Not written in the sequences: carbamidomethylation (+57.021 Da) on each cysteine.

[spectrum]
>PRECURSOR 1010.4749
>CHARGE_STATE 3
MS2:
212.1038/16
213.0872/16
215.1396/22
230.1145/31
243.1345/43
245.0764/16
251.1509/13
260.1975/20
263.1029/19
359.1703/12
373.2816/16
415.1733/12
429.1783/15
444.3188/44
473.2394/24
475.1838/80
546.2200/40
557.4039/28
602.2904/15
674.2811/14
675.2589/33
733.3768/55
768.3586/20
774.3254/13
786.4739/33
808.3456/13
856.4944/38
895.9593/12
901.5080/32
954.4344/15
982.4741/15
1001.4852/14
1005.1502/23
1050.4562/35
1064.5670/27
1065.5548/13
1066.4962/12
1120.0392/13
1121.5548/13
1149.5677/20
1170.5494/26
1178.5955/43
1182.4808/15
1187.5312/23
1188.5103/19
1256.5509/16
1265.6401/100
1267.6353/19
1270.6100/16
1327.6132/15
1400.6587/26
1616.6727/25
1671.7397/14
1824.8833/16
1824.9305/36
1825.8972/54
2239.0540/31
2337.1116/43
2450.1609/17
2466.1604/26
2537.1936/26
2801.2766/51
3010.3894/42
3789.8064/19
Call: QTFDAEVYNHPDFSISNYDNDIALIK
Certainty: confident, 99%
Alternatives: -
Theoretical neutral mass: 3028.4090 Da
Bond coverage: 14 of 25
Taxon: Danio rerio
Observed mass: 3028.403 Da
Residues whose order the peaks leave open: Q1-T2, F3-V7, N9-H10, P11-F13, S14-I15, N20-D21, I25-K26
Peaks accounted for: 260.20 (y2 +IK); 373.28 (y3 +L); 444.32 (y4 +A); 557.40 (y5 +I); 786.47 (y7 +ND); 901.51 (y8 +D); 1064.57 (y9 +Y); 1178.60 (y10 +N); 1265.64 (y11 +S); 733.38 (y13(2+) +SI); 1824.88 (y16 +PDF); 2239.05 (y19 +YNH); 1120.04 (y19(2+)); 1400.66 (y24(2+)); 230.11 (b2 +QT); 954.43 (b8); 2450.16 (y21-17); 212.10 (b2-18); 213.09 (b2-17); 359.17 (b3-18); 475.18 (b4-17); 546.22 (b5-17); 674.28 (b6-18); 675.26 (b6-17); 774.33 (b7-17); 1050.46 (b9-18); 1188.51 (b10-17); 263.10 (internal FD); 415.17 (internal YNH)

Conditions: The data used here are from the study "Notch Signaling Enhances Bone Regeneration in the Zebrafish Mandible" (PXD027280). Source organism: Danio rerio. Conditions of this sample: material: regenerating mandible tissue. Digestion protease: trypsin. Tandem mass spectra were obtained on Q Exactive HF. Fragment peaks have been charge-reduced to 1+ wherever their charge could be determined.